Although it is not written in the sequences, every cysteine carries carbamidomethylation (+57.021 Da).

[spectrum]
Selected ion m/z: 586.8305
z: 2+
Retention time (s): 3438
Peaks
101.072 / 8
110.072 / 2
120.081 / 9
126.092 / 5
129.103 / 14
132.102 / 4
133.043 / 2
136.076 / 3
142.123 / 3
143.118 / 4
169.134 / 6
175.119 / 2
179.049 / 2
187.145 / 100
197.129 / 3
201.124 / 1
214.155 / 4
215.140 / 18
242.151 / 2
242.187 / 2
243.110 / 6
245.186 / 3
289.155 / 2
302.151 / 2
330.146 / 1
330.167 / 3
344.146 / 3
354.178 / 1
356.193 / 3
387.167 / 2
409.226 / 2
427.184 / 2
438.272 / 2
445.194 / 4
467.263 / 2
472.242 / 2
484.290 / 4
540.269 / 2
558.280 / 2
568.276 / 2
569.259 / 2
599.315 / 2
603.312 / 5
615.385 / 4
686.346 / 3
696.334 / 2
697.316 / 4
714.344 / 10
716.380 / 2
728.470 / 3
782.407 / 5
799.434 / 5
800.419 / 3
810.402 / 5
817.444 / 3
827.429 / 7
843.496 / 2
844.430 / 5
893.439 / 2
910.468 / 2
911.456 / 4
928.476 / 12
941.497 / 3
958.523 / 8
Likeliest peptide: TIDDLKNQIL
Estimated confidence: high, 99%
Modified residues: none
Molecular formula: C51H89N13O18
Calculated mass: 1171.6449 Da
Intensity explained: 64%
Bonds covered: 7 of 9
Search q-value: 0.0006
Protein: Keratin, type I cytoskeletal 10 (KRT10, P13645)
Measured neutral mass: 1171.646 Da
Residues whose order the peaks leave open: T1-I2, K6-N7
Identified fragments: 101.072 = immonium Q; 132.102 = y1+; 187.145 = a2+; 197.129 = b2-H2O+; 214.155 = int. QI-CO; 215.140 = b2+; 242.151 = int. QI; 242.187 = int. LK; 243.110 = int. NQ; 245.186 = y2+; 330.167 = b3+; 344.146 = int. IDD; 356.193 = int. NQI; 427.184 = b4-H2O+; 445.194 = b4+; 472.242 = int. DDLK; 484.290 = int. LKNQ; 540.269 = b5-H2O+; 558.280 = b5+; 615.385 = y5+; 728.470 = y6+; 782.407 = b7-H2O+; 800.419 = b7+; 843.496 = y7+; 910.468 = b8-H2O+; 911.456 = b8-NH3+; 928.476 = b8+; 941.497 = y8-NH3+; 958.523 = y8+

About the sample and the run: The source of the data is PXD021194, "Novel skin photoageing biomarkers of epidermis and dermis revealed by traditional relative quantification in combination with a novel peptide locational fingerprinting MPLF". The sample was prepared from Homo sapiens. Protease used: trypsin. How were the spectra acquired? On Q Exactive, using HCD.